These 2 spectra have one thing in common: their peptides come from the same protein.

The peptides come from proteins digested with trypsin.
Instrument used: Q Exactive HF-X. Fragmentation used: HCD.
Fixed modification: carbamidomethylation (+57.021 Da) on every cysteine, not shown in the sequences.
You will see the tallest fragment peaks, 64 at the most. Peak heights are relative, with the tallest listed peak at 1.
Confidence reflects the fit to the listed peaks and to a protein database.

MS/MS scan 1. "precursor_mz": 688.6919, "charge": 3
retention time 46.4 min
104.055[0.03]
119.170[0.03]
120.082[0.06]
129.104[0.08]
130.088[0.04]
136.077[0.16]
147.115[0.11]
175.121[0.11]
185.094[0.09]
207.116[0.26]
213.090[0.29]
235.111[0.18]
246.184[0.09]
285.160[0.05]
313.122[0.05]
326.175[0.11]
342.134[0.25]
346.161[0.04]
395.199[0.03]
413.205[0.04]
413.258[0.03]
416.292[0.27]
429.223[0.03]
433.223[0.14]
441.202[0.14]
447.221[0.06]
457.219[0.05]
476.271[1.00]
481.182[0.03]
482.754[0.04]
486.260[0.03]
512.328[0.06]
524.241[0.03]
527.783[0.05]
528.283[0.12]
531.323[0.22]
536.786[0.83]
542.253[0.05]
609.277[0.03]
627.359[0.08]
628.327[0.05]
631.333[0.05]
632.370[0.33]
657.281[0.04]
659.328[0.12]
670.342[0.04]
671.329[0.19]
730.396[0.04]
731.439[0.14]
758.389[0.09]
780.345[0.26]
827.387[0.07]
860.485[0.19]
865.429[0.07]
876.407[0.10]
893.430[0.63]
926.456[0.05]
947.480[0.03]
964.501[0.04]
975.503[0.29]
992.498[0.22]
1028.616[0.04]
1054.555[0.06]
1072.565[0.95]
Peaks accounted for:
imm(M) 104.055
y1-H2O 129.104
y1-NH3 130.088
imm(Y) 136.077
y1 147.115
int PD-CO 185.094
a2 207.116
int PD 213.090
b2 235.111
y2 246.184
int GNL 285.160
int PDE 342.134
int KGNL 413.258
y4 416.292
int VPDE 441.202
b8++ 447.221
b4 481.182
y10-H2O++ 527.783
y5 531.323
y10++ 536.786
int PDEVT 542.253
b5 609.277
y6 632.370
int PDEVTN(+0.98) 657.281
y7 731.439
b7 780.345
y8 860.485
a8 865.429
b8-NH3 876.407
b8 893.430
a9 964.501
y9 975.503
b9 992.498
y10-H2O 1054.555
y10 1072.565
Match: AYMDKGNLVPDEVTN(+0.98)GIVK (high, 99%)

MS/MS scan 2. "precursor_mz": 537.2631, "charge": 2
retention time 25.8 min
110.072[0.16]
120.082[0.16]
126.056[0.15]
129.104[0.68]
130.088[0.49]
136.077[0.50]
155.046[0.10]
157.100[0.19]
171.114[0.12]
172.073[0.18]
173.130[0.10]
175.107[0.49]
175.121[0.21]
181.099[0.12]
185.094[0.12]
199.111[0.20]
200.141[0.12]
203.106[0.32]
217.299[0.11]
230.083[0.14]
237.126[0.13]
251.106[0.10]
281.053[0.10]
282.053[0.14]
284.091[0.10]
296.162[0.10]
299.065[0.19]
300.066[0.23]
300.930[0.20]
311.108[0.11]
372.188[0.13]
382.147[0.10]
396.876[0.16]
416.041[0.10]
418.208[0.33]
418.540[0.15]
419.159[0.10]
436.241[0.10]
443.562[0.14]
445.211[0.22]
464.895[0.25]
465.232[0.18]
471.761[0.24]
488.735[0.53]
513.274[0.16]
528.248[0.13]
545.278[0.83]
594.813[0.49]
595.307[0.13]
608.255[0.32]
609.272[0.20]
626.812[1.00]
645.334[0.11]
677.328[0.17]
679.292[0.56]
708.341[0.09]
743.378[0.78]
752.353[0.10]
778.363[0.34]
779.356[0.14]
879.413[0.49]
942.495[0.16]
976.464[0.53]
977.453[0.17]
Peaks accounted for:
y1 175.121
b3 296.162
y9++ 488.735
y5 608.255
y6 679.292
y7 778.363
y8 879.413
y9 976.464
Match: PPTVAGTCDR (high, 99%)

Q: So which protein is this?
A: Adenylate kinase (adk, A0AAW9JXV1, Carnobacterium maltaromaticum).

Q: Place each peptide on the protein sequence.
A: AYMDKGNLVPDEVTNGIVK (51-69), PPTVAGTCDR (143-152).

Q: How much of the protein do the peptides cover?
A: The sequence coverage is 29 of 215 residues, equal to 13%.